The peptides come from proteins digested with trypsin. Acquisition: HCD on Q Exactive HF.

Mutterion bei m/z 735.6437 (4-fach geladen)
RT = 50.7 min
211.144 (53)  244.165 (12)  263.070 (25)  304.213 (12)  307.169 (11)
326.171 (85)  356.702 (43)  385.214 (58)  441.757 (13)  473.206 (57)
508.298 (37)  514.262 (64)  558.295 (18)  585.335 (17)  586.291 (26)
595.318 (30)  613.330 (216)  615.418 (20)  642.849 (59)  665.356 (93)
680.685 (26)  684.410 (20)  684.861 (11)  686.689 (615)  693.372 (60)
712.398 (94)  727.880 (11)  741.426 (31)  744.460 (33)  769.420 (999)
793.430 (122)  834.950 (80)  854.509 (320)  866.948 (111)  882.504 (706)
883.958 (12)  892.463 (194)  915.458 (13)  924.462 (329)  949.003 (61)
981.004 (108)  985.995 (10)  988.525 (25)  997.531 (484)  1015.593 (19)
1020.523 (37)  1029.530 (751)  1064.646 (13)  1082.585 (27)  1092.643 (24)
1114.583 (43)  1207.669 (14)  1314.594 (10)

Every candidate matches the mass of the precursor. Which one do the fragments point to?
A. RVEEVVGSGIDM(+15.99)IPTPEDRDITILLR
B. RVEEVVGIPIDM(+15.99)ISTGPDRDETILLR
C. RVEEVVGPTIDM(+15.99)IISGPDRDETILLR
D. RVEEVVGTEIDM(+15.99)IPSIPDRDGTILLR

It's B: RVEEVVGIPIDM(+15.99)ISTGPDRDETILLR. Tally of matched b and y ions: 9 for A, 23 for B, 13 for C and 9 for D.

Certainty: very high, 99%
Explained peaks: 211.144 is internal-IP; 263.070 is internal-DM(+15.99); 307.169 is b5^2; 326.171 is internal-PID; 356.702 is b6^2; 441.757 is b8^2; 473.206 is internal-PIDM(+15.99); 508.298 is y8^2; 514.262 is b4; 585.335 is a5; 586.291 is internal-PIDM(+15.99)I; 595.318 is b5-H2O; 613.330 is b5; 615.418 is y5; 642.849 is y11^2; 684.861 is y12-NH3^2; 686.689 is y18^3; 693.372 is y12^2; 712.398 is b6; 727.880 is y13-H2O^2; 741.426 is a7; 744.460 is y6; 769.420 is b7; 793.430 is y14^2; 834.950 is y15-CH4SO^2; 854.509 is a8; 866.948 is y15^2; 882.504 is b8; 892.463 is y16-CH4SO^2; 915.458 is y16-H2O^2; 924.462 is y16^2; 949.003 is y17-CH4SO^2; 981.004 is y17^2; 997.531 is y18-CH4SO^2; 1015.593 is y8; 1020.523 is y18-H2O^2; 1029.530 is y18^2; 1064.646 is a10; 1082.585 is y20-CH4SO^2; 1092.643 is b10; 1114.583 is y20^2; 1207.669 is b11